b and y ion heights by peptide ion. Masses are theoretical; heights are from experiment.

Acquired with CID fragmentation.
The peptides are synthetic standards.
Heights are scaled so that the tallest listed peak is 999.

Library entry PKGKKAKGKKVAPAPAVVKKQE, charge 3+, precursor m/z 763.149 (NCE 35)
226.155 28 b2
276.119 21 y2
283.176 16 b3
404.214 92 y3
411.271 51 b4
449.771 83 y8++
462.311 71 b9++
485.290 8 y9++
526.359 83 b10++
532.309 52 y4
533.816 83 y10++
539.366 70 b5
569.335 65 y11++
575.893 118 b11++
610.404 39 b6
611.411 999 b12++
618.869 7 y12++
631.377 58 y5
659.938 117 b13++
682.917 125 y13++
695.456 371 b14++
738.498 123 b7
743.983 5 b15++
775.475 20 y15++
779.501 12 b16++
795.520 10 b8
801.483 21 y7
829.035 156 b17++
878.570 305 b18++
898.536 302 y8
923.615 29 b9
939.088 237 y18++
942.617 405 b19++
969.573 45 y9
1006.665 477 b20++
1031.647 389 y20++
1051.710 44 b10
1066.625 483 y10
1095.694 10 y21++
1137.663 153 y11
1150.778 52 b11
1221.815 128 b12
1236.731 55 y12
1549.942 13 y15

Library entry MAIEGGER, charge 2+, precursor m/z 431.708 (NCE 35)
175.119 267 y1
203.085 516 b2
304.162 13 y2
316.169 299 b3
330.669 330 y6++
361.183 71 y3
366.188 19 y7++
418.204 553 y4
445.212 154 b4
502.233 27 b5
547.247 807 y5
559.254 6 b6
660.331 999 y6
688.297 14 b7
731.368 293 y7

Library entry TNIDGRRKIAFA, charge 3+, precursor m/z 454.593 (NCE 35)
216.098 241 b2
237.123 78 y2
275.173 2 y5++
308.160 8 y3
329.169 29 b6++
329.182 29 b3
353.224 15 y6++
407.220 30 b7++
421.245 49 y4
431.275 260 y7++
444.209 105 b4
459.785 726 y8++
471.267 27 b8++
501.230 4 b5
527.809 57 b9++
549.340 62 y5
563.328 304 b10++
573.841 709 y10++
630.862 281 y11++
636.862 999 b11++
657.331 3 b6
705.441 11 y6
813.433 2 b7
918.563 1 y8
1054.612 1 b9
1125.649 1 b10